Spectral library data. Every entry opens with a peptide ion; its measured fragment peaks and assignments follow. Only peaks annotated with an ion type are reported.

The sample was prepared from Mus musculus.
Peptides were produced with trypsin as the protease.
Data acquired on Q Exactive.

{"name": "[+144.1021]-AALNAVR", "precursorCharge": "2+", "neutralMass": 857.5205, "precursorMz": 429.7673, "peaks": [[112.087, 7, "immonium R-NH3"], [145.108, 67, "cleaved tag"], [158.093, 27, "y(1)-NH3"], [175.119, 100, "y(1)"], [188.151, 22, "a(1)"], [216.146, 20, "b(1)"], [257.161, 14, "y(2)-NH3"], [274.188, 6, "y(2)"], [285.156, 7, "int NAV"], [287.184, 21, "b(2)"], [299.171, 16, "int ALN"], [328.197, 8, "y(3)-NH3"], [345.224, 8, "y(3)"], [370.208, 17, "int ALNA"], [372.273, 10, "a(3)"], [400.268, 23, "b(3)"], [442.240, 12, "y(4)-NH3"], [459.268, 17, "y(4)"], [514.311, 63, "b(4)"], [557.353, 6, "a(5)"], [572.352, 17, "y(5)"], [585.349, 38, "b(5)"], [643.389, 57, "y(6)"]]}
Probability: 99%